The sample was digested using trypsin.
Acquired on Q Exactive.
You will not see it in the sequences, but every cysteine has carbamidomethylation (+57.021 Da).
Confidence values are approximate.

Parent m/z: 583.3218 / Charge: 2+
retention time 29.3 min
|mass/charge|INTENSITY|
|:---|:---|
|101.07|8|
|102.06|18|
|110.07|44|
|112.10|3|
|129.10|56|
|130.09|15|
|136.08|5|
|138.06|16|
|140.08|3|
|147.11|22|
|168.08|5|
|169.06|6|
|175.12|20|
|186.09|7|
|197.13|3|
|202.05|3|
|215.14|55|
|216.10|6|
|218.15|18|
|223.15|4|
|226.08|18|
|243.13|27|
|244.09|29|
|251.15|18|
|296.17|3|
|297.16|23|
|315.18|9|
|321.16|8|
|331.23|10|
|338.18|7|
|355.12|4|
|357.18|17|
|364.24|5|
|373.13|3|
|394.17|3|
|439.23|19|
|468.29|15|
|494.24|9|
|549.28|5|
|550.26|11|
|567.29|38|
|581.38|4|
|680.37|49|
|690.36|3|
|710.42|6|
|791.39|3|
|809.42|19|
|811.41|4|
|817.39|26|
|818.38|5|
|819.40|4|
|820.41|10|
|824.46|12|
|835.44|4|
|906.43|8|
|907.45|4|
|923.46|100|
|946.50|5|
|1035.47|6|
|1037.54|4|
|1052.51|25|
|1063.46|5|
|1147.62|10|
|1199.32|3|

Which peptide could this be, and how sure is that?
* QGGVNELHLAK, probability 99%

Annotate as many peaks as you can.
a_1 (101.07), immonium E (102.06), immonium H (110.07), y_1-H2O (129.10), y_1-NH3 (130.09), y_1 (147.11), b_2-H2O (168.08), b_2-NH3 (169.06), b_2 (186.09), y_2 (218.15), b_3-NH3 (226.08), y_3 (331.23), internal NEL (357.18), internal LHL (364.24), y_4 (468.29), internal NELH (494.24), y_5 (581.38), y_6 (710.42), b_8-H2O (817.39), b_8-NH3 (818.38), y_7 (824.46)

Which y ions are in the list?
y1, y2, y3, y4, y5, y6 and y7.

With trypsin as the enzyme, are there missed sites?
Missed cleavages: none.